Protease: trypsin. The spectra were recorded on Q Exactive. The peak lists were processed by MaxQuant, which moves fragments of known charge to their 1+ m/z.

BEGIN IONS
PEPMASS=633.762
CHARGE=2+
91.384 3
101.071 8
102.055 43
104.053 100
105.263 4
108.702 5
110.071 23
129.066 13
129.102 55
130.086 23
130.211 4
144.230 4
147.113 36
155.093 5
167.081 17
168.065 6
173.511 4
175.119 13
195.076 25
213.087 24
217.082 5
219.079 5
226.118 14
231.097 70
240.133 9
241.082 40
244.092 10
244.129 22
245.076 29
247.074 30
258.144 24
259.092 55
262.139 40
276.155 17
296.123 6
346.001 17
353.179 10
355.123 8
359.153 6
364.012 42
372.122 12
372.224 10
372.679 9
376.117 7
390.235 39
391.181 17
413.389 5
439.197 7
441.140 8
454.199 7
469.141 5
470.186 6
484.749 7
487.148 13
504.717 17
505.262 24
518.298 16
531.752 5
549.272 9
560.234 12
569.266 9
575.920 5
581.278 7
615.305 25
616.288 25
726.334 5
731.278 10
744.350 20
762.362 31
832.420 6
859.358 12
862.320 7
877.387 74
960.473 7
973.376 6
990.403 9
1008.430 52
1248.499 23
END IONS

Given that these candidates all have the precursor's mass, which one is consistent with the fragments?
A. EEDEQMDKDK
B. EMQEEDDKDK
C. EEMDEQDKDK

Answer: C

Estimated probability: 99%
Ion assignments: 104.053: Imm-M; 877.387: y7; 231.097: a2; 259.092: b2; 129.102: y1-H2O; 1008.430: y8; 102.055: a1; 241.082: b2-H2O; 262.139: y2; 390.235: y3; 147.113: y1; 762.362: y6; 247.074: internal MD; 245.076: internal DE; 615.305: y5-H2O; 616.288: y5-NH3; 505.262: y4; 130.086: y1-NH3; 244.129: y2-H2O; 744.350: y6-H2O; 504.717: y8²⁺; 487.148: b4-H2O; 372.122: b3-H2O; 560.234: y9-H2O²⁺; 244.092: internal QD; 372.224: y3-H2O; 372.679: y6-H2O²⁺; 101.071: Imm-Q; 376.117: internal EMD; 439.197: y7²⁺; 359.153: internal DKD; 217.082: internal DE-CO; 219.079: internal MD-CO